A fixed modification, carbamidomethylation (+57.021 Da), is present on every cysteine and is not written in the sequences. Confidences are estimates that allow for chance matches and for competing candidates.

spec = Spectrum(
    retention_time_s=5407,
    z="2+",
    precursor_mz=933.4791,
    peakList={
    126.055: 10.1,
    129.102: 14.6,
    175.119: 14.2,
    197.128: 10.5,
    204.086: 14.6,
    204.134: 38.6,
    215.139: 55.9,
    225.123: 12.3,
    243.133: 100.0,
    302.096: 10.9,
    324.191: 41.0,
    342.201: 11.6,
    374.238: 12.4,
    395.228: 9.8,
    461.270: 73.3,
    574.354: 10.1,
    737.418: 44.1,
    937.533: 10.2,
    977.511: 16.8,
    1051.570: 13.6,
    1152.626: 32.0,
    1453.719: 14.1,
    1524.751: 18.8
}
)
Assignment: ELVADDATNTVYISGIGK (99%)
Modifications: none
Molecular formula: C81H132N20O30
Calculated monoisotopic mass: 1864.9418 Da
Explained intensity: 89%
Backbone bonds with an ion: 11 of 17
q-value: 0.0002
Fragment ions:
| m/z | ion |
|---|---|
| 129.10 | y1-H2O |
| 204.13 | y2 |
| 215.14 | a2 |
| 225.12 | b2-H2O |
| 243.13 | b2 |
| 302.10 | int ADD |
| 324.19 | b3-H2O |
| 342.20 | b3 |
| 374.24 | y4 |
| 395.23 | b4-H2O |
| 461.27 | y5 |
| 574.35 | y6 |
| 737.42 | y7 |
| 937.53 | y9 |
| 1051.57 | y10 |
| 1152.63 | y11 |
| 1453.72 | y14 |
| 1524.75 | y15 |

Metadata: Enzyme: trypsin. The instrument in this experiment was Q Exactive HF.